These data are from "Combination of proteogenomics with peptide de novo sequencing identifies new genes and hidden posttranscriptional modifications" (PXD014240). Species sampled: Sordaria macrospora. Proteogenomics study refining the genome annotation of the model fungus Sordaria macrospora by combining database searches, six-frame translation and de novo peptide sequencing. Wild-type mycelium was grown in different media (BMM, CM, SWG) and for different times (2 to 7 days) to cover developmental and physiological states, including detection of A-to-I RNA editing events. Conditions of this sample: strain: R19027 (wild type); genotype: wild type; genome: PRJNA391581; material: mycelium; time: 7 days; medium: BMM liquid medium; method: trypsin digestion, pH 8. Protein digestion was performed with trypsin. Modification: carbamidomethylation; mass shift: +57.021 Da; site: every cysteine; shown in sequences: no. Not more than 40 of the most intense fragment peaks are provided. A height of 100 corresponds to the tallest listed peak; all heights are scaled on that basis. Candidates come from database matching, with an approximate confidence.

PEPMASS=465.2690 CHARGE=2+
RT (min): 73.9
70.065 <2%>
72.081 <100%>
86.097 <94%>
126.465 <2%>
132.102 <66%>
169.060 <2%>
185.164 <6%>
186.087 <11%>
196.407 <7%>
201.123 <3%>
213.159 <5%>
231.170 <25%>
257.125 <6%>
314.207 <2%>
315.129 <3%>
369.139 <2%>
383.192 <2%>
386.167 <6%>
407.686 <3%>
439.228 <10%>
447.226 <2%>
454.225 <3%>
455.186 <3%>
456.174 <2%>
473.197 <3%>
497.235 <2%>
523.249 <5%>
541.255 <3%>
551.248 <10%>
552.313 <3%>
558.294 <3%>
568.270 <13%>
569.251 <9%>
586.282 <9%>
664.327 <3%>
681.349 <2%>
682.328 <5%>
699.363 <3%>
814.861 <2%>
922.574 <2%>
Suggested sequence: ANAESILVL (prob. 0.99)
Mass error: +0.5 ppm
Intensity explained: 83%
Cleavages seen: 7 of 8
Source protein: NAD-dependent epimerase/dehydratase domain-containing protein (SMACR_06898, A0A8S8ZZ93)
Species: Sordaria macrospora
Measured neutral mass: 928.523 Da
Peptide ends: one end was not made by the enzyme
Labelled peaks:
72.081 V immonium
86.097 L/I immonium
132.102 y1
169.060 b2-NH3
186.087 b2
201.123 internal-SI
213.159 y2-H2O
231.170 y2
257.125 b3
314.207 internal-SIL
315.129 internal-NAE
369.139 b4-NH3
386.167 b4
455.186 b5-H2O
456.174 b5-NH3
473.197 b5
568.270 b6-H2O
569.251 b6-NH3
586.282 b6
681.349 b7-H2O
699.363 b7